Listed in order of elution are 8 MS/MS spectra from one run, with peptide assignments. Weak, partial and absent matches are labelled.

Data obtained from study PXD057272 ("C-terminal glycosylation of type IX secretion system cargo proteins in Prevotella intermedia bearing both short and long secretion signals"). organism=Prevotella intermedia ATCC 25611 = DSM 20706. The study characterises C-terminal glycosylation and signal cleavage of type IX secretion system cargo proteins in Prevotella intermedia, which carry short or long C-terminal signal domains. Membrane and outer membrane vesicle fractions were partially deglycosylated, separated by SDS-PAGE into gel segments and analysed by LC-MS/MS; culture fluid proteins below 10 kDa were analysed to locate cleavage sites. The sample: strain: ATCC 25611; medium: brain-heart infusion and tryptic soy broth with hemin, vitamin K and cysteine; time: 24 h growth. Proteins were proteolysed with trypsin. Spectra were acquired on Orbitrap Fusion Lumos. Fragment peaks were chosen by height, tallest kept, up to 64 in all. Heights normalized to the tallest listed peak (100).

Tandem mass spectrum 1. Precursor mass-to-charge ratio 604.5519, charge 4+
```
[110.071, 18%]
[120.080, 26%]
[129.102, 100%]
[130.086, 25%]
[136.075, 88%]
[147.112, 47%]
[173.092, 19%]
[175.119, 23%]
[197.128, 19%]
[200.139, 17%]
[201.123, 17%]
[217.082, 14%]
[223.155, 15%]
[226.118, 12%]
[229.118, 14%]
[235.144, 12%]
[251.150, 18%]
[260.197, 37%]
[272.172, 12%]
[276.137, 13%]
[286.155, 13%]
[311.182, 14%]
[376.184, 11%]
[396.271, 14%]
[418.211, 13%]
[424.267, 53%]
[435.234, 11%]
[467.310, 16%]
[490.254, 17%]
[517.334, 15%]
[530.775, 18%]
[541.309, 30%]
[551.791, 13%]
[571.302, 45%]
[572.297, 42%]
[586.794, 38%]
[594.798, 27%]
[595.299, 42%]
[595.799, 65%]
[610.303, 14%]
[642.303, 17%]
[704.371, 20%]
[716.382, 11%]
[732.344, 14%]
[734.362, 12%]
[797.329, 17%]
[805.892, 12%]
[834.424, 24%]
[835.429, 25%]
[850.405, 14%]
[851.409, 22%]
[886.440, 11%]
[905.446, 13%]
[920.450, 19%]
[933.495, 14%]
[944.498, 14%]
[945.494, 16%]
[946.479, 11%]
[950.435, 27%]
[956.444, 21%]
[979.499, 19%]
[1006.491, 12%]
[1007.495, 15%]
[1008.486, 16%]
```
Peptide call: RPGLM[Oxidation]YTDLVMKDMN[Deamidated]DKEIK selected as M+1
Probability correct: 50%
Next best: RPGLM[Oxidation]YTDLVMKDMNDKEIK selected as M+2 (confidence 40%)
Deamidation and a 13C precursor both add about 1 Da.
Fragment ions for the leading candidate:
147.11: y1 +K
260.20: y2 +I
517.33: y4 +KE
311.18: b3 +RPG
424.27: b4 +L
571.30: b5 +M[Oxidation]
286.16: b5^2
734.36: b6 +Y
418.21: b7^2 +T
950.44: b8 +D
129.10: y1-H2O
130.09: y1-NH3
886.44: b8-CH4SO
396.27: a4
136.08: Y immonium

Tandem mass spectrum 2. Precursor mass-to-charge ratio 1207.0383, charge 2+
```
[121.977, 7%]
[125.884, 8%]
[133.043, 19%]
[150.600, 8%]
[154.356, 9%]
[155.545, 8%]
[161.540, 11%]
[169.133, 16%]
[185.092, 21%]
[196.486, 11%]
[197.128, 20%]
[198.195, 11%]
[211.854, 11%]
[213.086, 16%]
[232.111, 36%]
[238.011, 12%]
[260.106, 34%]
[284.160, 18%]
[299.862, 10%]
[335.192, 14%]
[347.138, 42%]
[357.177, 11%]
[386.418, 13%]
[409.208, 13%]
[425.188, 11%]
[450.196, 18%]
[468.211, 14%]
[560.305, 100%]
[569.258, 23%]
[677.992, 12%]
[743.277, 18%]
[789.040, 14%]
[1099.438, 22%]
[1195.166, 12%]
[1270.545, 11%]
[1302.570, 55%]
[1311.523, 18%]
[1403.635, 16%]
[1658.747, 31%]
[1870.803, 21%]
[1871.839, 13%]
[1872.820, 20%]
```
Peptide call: no peptide assigned

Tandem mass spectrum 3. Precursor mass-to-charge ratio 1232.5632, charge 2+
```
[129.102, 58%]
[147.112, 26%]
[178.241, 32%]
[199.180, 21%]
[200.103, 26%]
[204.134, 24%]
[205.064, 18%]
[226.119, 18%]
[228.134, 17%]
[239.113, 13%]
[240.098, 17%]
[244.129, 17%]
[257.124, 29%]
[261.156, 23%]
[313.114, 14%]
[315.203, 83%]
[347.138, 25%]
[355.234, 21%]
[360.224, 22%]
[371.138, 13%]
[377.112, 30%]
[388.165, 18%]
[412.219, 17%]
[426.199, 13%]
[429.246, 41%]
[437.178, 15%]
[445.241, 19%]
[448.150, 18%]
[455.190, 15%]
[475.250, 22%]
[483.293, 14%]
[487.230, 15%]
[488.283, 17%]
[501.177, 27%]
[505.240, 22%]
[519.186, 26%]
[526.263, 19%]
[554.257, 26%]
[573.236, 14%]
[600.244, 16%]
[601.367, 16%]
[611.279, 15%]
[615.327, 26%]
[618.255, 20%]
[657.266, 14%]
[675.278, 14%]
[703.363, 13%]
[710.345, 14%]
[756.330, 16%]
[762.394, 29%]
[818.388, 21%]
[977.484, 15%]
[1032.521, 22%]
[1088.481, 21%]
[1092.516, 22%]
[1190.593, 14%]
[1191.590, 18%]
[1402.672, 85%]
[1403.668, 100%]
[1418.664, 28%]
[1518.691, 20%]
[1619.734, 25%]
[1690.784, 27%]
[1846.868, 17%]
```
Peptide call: AAGM[Oxidation]GDVGVATDPDVN[Deamidated]SQFWNPAK
Probability correct: 95%
Error: +4.3 ppm | Order not shown by the fragments: A1-G3, G5-D6, P13-D14, S17-Q18, P22-A23
Fragment ions:
147.11: y1 +K
315.20: y3 +PA
429.25: y4 +N
615.33: y5 +W
762.39: y6 +F
977.48: y8 +SQ
1092.52: y9 +N[Deamidated]
1191.59: y10 +V
1403.67: y12 +PD
1518.69: y13 +D
1619.73: y14 +T
1690.78: y15 +A
1846.87: y17 +GV
200.10: b3 +AAG
347.14: b4 +M[Oxidation]
519.19: b6 +GD
618.26: b7 +V
675.28: b8 +G
129.10: y1-H2O
412.22: y4-NH3
455.19: b6-CH4SO
501.18: b6-H2O
554.26: b7-CH4SO
600.24: b7-H2O
611.28: b8-CH4SO
657.27: b8-H2O
710.35: b9-CH4SO
756.33: b9-H2O
205.06: internal GM[Oxidation]
228.13: internal GVA
377.11: internal GM[Oxidation]GD

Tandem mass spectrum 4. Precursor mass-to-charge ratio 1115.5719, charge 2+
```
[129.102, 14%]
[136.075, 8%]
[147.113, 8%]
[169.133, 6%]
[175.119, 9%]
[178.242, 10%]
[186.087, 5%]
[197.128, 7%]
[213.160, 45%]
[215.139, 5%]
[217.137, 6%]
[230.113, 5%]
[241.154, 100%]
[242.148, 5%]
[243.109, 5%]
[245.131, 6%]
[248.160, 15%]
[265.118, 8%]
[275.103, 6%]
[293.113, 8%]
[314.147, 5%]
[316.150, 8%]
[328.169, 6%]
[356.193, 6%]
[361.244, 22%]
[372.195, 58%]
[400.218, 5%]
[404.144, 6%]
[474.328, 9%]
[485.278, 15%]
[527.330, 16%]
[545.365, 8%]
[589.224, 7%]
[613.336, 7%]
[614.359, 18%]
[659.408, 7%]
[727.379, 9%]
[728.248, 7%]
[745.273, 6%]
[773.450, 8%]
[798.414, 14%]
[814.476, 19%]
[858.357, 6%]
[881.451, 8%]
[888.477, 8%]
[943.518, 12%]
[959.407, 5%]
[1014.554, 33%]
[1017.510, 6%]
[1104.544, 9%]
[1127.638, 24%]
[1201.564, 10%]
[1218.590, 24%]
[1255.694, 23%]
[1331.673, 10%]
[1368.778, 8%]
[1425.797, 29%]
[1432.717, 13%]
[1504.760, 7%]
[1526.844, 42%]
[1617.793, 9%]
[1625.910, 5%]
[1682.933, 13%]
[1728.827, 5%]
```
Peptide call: [Delta:H(2)C(2)]-TLMLQNATINSEDNNAILTK
Probability correct: 90%
Error: -0.8 ppm | Order not shown by the fragments: T1-L2
Fragment ions:
147.11: y1 +K
248.16: y2 +T
361.24: y3 +L
474.33: y4 +I
545.37: y5 +A
659.41: y6 +N
773.45: y7 +N
888.48: y8 +D
1017.51: y9 +E
1104.54: y10 +S
1218.59: y11 +N
1331.67: y12 +I
1432.72: y13 +T
1617.79: y15 +NA
241.15: b2 +[Delta:H(2)C(2)]-TL
372.20: b3 +M
485.28: b4 +L
613.34: b5 +Q
727.38: b6 +N
798.41: b7 +A
129.10: y1-H2O
1201.56: y11-NH3
1728.83: y16-NH3
881.45: b8-H2O
213.16: a2
186.09: internal NA
197.13: internal TI-H2O
215.14: internal TI
217.14: internal LM-CO
242.15: internal LQ
243.11: internal QN
245.13: internal LM
314.15: internal QNA
356.19: internal LQN
400.22: internal NATI

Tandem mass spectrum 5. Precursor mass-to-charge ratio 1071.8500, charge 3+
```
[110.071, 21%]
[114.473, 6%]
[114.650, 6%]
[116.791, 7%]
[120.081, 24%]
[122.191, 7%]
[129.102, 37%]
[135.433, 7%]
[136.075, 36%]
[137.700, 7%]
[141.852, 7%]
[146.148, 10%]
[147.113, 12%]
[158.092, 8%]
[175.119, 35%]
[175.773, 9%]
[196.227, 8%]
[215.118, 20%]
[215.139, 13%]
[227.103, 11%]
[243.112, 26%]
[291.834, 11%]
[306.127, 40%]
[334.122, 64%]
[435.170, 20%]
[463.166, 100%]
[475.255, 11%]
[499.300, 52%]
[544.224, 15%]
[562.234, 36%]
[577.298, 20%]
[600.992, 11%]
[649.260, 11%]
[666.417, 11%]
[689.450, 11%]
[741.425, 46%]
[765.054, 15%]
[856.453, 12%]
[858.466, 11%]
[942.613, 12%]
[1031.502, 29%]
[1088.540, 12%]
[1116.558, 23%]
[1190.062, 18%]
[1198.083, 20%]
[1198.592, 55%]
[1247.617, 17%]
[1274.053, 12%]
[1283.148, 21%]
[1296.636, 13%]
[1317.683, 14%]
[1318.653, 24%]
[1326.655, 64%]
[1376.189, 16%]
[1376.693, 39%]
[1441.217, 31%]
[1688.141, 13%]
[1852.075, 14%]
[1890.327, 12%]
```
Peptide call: [Delta:H(2)C(2)]-C[Carbamidomethyl]FEVSAVYGLGWGHVFNHRDDLEPINR
Probability correct: 40%
Next best: something else (confidence 60%)
Fragment ions:
175.12: y1 +R
499.30: y4 +PIN
741.43: y6 +LE
856.45: y7 +D
1031.50: y17^2
1116.56: y19^2 +GL
1198.08: y20^2 +Y
1247.62: y21^2 +V
1283.15: y22^2 +A
1326.66: y23^2 +S
1376.19: y24^2 +V
334.12: b2 +[Delta:H(2)C(2)]-C[Carbamidomethyl]F
463.17: b3 +E
562.23: b4 +V
649.26: b5 +S
158.09: y1-NH3
544.22: b4-H2O
306.13: a2
435.17: a3
227.10: internal EP
110.07: H immonium
120.08: F immonium
136.08: Y immonium
1198.59: y20^2+i
1376.69: y24^2+i

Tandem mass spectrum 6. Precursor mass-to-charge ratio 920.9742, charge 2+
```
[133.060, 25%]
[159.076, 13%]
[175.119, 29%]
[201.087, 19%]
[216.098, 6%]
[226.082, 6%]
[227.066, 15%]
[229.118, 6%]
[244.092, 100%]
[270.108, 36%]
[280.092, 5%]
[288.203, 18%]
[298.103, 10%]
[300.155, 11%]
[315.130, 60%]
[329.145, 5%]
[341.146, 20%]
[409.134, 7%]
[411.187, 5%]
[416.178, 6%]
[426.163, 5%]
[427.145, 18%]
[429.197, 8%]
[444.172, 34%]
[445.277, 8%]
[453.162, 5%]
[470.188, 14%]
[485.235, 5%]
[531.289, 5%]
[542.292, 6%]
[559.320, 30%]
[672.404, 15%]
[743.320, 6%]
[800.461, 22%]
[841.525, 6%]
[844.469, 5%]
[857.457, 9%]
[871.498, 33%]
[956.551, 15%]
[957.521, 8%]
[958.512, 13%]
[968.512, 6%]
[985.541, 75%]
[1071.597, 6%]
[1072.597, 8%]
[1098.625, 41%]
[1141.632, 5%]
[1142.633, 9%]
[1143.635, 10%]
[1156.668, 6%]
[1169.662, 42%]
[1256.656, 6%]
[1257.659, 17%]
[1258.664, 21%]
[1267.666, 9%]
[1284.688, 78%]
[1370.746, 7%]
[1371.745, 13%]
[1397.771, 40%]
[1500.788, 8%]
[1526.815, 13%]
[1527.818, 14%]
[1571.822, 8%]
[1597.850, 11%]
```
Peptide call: DQAEIDALNAQINE[Methyl]LR[Methyl]
Probability correct: 90%
Error: +0.6 ppm | Order not shown by the fragments: D1-Q2, E14-R16
Fragment ions:
445.28: y3 +E[Methyl]LR[Methyl]
559.32: y4 +N
672.40: y5 +I
800.46: y6 +Q
871.50: y7 +A
985.54: y8 +N
1098.63: y9 +L
1169.66: y10 +A
1284.69: y11 +D
1397.77: y12 +I
1526.82: y13 +E
1597.85: y14 +A
244.09: b2 +DQ
315.13: b3 +A
444.17: b4 +E
743.32: b7 +IDA
542.29: y4-NH3
968.51: y8-NH3
1267.67: y11-NH3
226.08: b2-H2O
227.07: b2-NH3
298.10: b3-NH3
426.16: b4-H2O
427.15: b4-NH3
216.10: a2
416.18: a4
201.09: internal AE
229.12: internal ID
300.16: internal IDA
329.15: internal QAE
429.20: internal AEID
1527.82: y13+i

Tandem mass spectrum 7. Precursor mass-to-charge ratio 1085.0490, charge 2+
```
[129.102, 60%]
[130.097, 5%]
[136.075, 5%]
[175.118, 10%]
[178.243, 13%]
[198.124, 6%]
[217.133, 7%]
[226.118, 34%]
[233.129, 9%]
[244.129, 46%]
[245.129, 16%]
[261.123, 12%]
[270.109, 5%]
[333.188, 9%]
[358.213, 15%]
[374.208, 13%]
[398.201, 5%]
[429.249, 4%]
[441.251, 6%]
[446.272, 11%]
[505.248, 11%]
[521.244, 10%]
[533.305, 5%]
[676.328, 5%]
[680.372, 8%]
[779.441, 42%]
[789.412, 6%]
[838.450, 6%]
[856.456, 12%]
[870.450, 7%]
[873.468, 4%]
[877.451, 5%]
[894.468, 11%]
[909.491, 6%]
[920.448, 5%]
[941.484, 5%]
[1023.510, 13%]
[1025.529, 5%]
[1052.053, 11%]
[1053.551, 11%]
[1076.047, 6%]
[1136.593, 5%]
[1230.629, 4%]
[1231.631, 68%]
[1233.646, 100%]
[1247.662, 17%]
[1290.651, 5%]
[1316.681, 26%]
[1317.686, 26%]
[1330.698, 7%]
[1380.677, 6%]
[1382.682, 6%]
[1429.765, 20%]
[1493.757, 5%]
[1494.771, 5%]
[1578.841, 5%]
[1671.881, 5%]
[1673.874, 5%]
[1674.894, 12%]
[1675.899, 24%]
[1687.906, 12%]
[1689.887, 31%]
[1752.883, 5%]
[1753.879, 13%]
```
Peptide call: ATDKP[Oxidation]FLM[Oxidation]PIEDVFSITGR
Probability correct: 75%
Next best: something else (confidence 25%)
Fragment ions:
175.12: y1 +R
333.19: y3 +TG
446.27: y4 +I
533.31: y5 +S
680.37: y6 +F
779.44: y7 +V
894.47: y8 +D
1023.51: y9 +E
1136.59: y10 +I
1233.65: y11 +P
1380.68: y12 +M[Oxidation]
1493.76: y13 +L
1753.88: y15 +P[Oxidation]F
877.45: y15^2
941.48: y16^2 +K
676.33: b6
789.41: b7 +L
429.25: y4-NH3
1316.68: y12-CH4SO
1429.77: y13-CH4SO
1689.89: y15-CH4SO
909.49: y16-CH4SO^2
270.11: b3-H2O
398.20: b4-H2O
1076.05: precursor-H2O^2
374.21: internal P[Oxidation]FL
505.25: internal FLM[Oxidation]P
521.24: internal P[Oxidation]FLM[Oxidation]
1317.69: y12-CH4SO+i
1494.77: y13+i

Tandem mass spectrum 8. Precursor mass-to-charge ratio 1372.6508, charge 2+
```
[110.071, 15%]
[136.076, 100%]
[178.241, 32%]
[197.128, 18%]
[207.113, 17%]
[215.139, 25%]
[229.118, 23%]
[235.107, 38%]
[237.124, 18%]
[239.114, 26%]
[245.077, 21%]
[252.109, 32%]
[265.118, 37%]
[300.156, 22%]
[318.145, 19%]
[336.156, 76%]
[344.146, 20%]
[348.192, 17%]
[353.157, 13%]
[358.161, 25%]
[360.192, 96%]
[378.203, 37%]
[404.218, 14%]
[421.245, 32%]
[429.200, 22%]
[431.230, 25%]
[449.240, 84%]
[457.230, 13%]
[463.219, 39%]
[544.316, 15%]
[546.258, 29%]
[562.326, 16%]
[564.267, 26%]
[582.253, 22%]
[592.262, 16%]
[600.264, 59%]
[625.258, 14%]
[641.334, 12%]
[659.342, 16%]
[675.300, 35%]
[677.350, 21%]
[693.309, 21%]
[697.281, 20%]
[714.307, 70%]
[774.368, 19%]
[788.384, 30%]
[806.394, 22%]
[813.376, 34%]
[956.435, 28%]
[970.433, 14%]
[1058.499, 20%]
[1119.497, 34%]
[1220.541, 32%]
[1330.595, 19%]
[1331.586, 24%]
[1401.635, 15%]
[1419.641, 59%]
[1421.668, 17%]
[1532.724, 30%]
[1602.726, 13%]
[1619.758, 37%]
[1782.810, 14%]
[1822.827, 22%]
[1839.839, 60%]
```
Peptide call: LTYALDEVGYSIAQTYE[Methyl]VNHTE[Methyl]EA
Probability correct: 45%
Next best: LTYALDEVGYSIAQTYE[Methyl]VNHTEE[Methyl]A (confidence 45%)
Positional isomers that this scan does not fully resolve.
Fragment ions for the leading candidate:
600.26: y5
714.31: y6 +N
813.38: y7 +V
956.44: y8 +E[Methyl]
1119.50: y9 +Y
1220.54: y10 +T
1419.64: y12 +AQ
1532.72: y13 +I
1619.76: y14 +S
1782.81: y15 +Y
1839.84: y16 +G
215.14: b2 +LT
378.20: b3 +Y
449.24: b4 +A
562.33: b5 +L
677.35: b6 +D
806.39: b7 +E
344.15: y3-H2O
582.25: y5-H2O
697.28: y6-NH3
1330.60: y11-H2O
1331.59: y11-NH3
1401.64: y12-H2O
1602.73: y14-NH3
1822.83: y16-NH3
197.13: b2-H2O
360.19: b3-H2O
431.23: b4-H2O
544.32: b5-H2O
659.34: b6-H2O
788.38: b7-H2O
421.25: a4
207.11: internal YA-CO
229.12: internal LD
235.11: internal YA
237.12: internal TY-CO
239.11: internal HT
245.08: internal DE
252.11: internal NH
265.12: internal TY
300.16: internal ALD
318.15: internal TYA-H2O
336.16: internal TYA
348.19: internal YAL
353.16: internal NHT
358.16: internal LDE
429.20: internal ALDE
457.23: internal LDEV
463.22: internal YALD
110.07: H immonium
136.08: Y immonium